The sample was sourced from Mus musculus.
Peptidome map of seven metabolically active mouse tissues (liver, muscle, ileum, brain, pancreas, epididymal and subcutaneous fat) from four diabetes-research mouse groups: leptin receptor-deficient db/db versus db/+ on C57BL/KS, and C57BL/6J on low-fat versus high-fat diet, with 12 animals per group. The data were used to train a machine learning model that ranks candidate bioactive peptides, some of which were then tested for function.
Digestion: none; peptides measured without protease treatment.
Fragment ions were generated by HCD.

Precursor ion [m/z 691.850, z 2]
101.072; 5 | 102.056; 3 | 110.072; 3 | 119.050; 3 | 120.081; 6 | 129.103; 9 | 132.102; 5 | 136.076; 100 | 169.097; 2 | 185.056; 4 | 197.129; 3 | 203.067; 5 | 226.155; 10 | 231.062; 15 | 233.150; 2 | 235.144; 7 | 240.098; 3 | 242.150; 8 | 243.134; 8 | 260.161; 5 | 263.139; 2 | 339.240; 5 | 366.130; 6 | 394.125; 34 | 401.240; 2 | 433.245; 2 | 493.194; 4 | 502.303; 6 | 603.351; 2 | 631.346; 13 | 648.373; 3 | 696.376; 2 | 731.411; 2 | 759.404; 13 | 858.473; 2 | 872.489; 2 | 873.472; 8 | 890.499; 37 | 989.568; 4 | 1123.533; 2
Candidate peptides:
#1 DDYVPKLYEQL, 0.99
Calculated monoisotopic mass: 1381.6765 Da; Cleavages seen: 5 of 10; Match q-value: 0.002; Protein match: Phosphatidylethanolamine-binding protein 1 (Pebp1, P70296); Observed mass: 1381.685 Da; Order taken from the database: P5-E9
Ions assigned:
101.072,imm(Q)
102.056,imm(E)
132.102,y1
136.076,imm(Y)
197.129,internal VP
203.067,a2
226.155,internal PK
231.062,b2
235.144,internal YV-CO
242.150,y2-H2O
243.134,y2-NH3
260.161,y2
263.139,internal YV
339.240,internal PKL
366.130,a3
394.125,b3
493.194,b4
502.303,internal PKLY
631.346,internal PKLYE
759.404,internal PKLYEQ
872.489,y7-H2O
873.472,y7-NH3
890.499,y7
989.568,y8
1123.533,b9